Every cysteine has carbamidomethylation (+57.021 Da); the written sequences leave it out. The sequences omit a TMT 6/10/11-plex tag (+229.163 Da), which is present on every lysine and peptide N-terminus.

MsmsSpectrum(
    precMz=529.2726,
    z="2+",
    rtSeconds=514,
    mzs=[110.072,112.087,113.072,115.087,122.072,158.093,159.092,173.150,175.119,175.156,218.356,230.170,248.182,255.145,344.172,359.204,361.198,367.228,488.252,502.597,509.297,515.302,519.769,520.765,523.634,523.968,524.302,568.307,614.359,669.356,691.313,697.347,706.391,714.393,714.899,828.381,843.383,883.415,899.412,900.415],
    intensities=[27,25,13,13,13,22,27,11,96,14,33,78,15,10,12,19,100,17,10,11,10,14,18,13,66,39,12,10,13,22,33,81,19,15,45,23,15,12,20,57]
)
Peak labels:
y1+ +R	175.119
y2+ +W	361.198
y6+	691.313
b1+ +H	367.228
b4+ +GSG	568.307
b5+ +E	697.347
b6+ +W	883.415
y1-NH3+	158.093
y2-NH3+	344.172
a5+	669.356
p-NH3++	520.765
immonium H	110.072
immonium R-NH3	112.087
immonium W	159.092
intact tag	230.170
Plausible peptides:
* HGSGEWR, probability 90%
Mods: only the fixed ones
Formula: C43[13C]4H69N14[15N]O13
Calculated mass: 1056.5304 Da
Matched intensity: 52%
Backbone bonds with an ion: 4 of 6
Protein match: Interferon regulatory factor 2 binding protein 1 (Irf2bp1, D4AAZ8)
Location: 322-328
Species: Rattus norvegicus
Measured neutral mass: 1056.531 Da

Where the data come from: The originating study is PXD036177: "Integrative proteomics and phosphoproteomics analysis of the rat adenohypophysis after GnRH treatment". Sampled organism(s): Rattus norvegicus. Recorded for this sample: material: adenohypophysis; multiplexed conditions: negative control and GnRH (gonadorelin) treated. Proteolysis: trypsin. The mass spectrometer used was Q Exactive HF, with HCD as the fragmentation method.